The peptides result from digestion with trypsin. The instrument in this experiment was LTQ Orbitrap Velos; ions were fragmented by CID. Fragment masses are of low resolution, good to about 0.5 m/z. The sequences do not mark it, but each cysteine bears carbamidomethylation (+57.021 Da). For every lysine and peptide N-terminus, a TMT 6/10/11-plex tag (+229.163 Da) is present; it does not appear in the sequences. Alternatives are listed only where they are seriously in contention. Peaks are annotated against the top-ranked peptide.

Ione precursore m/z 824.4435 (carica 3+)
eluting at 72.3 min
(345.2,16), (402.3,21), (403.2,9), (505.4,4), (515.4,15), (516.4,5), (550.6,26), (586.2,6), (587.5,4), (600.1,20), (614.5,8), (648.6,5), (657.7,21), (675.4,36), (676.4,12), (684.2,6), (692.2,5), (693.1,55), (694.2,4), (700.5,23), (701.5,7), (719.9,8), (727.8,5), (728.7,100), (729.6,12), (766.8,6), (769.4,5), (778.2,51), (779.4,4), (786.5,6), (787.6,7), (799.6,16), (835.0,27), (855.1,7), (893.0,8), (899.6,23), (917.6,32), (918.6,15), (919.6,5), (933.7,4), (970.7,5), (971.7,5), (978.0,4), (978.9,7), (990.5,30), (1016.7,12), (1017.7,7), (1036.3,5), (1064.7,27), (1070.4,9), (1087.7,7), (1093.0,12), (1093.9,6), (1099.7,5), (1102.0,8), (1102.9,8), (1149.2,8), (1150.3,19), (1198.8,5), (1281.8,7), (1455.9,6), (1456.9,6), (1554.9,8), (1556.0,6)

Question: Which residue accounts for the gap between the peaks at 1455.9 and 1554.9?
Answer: The spacing of 99.0 matches valine (V), whose residue mass is 99.1.

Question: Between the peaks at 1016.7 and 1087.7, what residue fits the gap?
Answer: For a gap of 71.0, the match is alanine (A), with residue mass 71.0.

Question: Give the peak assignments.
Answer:
m/z 345.2: y3
m/z 515.4: y5
m/z 675.4: y6
m/z 917.6: y8
m/z 1016.7: y9
m/z 1087.7: y10
m/z 516.4: b3
m/z 700.5: b5
m/z 799.6: b6
m/z 970.7: b8
m/z 1099.7: b9
m/z 550.6: b9(2+)
m/z 1198.8: b10
m/z 600.1: b10(2+)
m/z 657.7: b11(2+)
m/z 693.1: b12(2+)
m/z 1455.9: b13
m/z 728.7: b13(2+)
m/z 1554.9: b14
m/z 778.2: b14(2+)
m/z 1093.0: b20(2+)
m/z 1149.2: b21(2+)
m/z 786.5: y7-18
m/z 402.3: y4 or b2
m/z 676.4: y6+i
m/z 701.5: b5+i
m/z 918.6: y8+i
m/z 1017.7: y9+i
m/z 1456.9: b13+i
m/z 1556.0: b14+i

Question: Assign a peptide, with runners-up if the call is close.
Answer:
* TANALVGNEVDAAVLECLGGLR: high

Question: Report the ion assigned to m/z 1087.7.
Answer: The peak at m/z 1087.7 belongs to y10, i.e. the last 10 residues (AVLECLGGLR), charge 1+.